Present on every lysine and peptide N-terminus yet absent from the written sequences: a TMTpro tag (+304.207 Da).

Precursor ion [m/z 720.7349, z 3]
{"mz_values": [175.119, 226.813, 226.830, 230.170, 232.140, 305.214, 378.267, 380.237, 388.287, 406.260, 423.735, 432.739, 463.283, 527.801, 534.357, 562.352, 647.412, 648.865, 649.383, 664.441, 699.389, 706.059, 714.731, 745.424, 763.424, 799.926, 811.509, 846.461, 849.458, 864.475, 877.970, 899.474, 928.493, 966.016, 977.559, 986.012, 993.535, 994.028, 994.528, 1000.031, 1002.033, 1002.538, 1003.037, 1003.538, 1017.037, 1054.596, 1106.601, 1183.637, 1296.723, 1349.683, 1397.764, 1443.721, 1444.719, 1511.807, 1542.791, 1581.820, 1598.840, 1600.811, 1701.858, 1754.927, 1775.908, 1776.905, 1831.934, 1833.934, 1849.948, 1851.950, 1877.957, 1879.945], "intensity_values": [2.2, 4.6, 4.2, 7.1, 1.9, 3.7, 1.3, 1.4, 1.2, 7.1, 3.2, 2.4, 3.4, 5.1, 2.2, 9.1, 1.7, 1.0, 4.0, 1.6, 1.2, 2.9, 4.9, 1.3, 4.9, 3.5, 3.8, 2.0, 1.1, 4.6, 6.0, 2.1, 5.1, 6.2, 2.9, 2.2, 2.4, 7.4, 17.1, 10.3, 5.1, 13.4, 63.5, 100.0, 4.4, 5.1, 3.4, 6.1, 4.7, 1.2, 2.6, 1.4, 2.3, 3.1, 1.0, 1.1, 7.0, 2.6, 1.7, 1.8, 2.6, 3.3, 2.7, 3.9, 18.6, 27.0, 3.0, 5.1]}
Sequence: TGVSNTLENEFKGR - very strong
Modifications: only the fixed ones
Mass error: -0.1 ppm
Bonds covered: 12 of 13
Observed mass: 2159.183 Da
Explained peaks: {"175.119": "y1", "232.140": "y2", "664.441": "y3", "811.509": "y4", "1054.596": "y6", "527.801": "y6++", "1183.637": "y7", "1296.723": "y8", "648.865": "y8++", "1397.764": "y9", "699.389": "y9++", "1511.807": "y10", "1598.840": "y11", "799.926": "y11++", "849.458": "y12++", "1754.927": "y13", "877.970": "y13++", "406.260": "b1", "463.283": "b2", "562.352": "b3", "649.383": "b4", "763.424": "b5", "864.475": "b6", "977.559": "b7", "1106.601": "b8", "1349.683": "b10", "993.535": "b13++", "647.412": "y3-NH3", "1581.820": "y11-NH3", "846.461": "b6-H2O", "378.267": "a1", "534.357": "a3", "714.731": "p-H2O+++", "305.214": "intact tag"}

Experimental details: The enzyme used for digestion was trypsin. MS instrument: Orbitrap Fusion Lumos.